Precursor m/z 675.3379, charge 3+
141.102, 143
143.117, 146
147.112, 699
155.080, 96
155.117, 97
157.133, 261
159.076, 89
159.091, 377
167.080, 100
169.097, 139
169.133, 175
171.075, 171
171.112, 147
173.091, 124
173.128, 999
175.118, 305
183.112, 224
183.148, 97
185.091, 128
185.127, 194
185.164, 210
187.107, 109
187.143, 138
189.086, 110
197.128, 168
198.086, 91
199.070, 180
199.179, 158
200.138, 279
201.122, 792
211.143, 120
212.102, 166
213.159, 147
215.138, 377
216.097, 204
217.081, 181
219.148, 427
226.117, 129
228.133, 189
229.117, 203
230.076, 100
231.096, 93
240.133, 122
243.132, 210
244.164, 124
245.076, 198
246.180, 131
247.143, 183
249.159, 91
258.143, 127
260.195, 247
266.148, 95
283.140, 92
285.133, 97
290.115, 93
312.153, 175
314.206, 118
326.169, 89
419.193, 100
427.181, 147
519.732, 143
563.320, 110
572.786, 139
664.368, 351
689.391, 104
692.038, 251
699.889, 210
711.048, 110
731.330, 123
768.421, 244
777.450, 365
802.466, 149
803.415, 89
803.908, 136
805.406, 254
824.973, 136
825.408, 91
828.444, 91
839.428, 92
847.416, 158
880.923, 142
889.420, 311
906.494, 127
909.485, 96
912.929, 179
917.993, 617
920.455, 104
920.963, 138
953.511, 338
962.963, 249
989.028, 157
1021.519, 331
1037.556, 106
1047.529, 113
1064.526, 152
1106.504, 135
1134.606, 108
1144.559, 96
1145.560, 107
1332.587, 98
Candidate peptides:
#1 VFETRNTEELTEEWLK - 90%
Mods: none
Formula: C90H138N22O31
Error: +1.0 ppm
Bonds covered: 7 of 15
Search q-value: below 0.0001
Taxon: Sparus aurata
Measured neutral mass: 2022.992 Da
Residues whose order the peaks leave open: E3-E8, T11-W14
Annotation: 147.112 -> y1 | 159.091 -> immonium W | 219.148 -> a2 | 247.143 -> b2 | 260.195 -> y2 | 805.406 -> y6 | 880.923 -> y14-NH3++ | 962.963 -> y15++ | 1047.529 -> y8 | 1106.504 -> b9

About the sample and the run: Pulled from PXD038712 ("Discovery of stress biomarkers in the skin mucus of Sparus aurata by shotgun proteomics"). This sample is of Sparus aurata origin. The sample: material: skin mucus; treatment: hypoxia. Cleavage enzyme: trypsin. Instrument of acquisition: Q Exactive.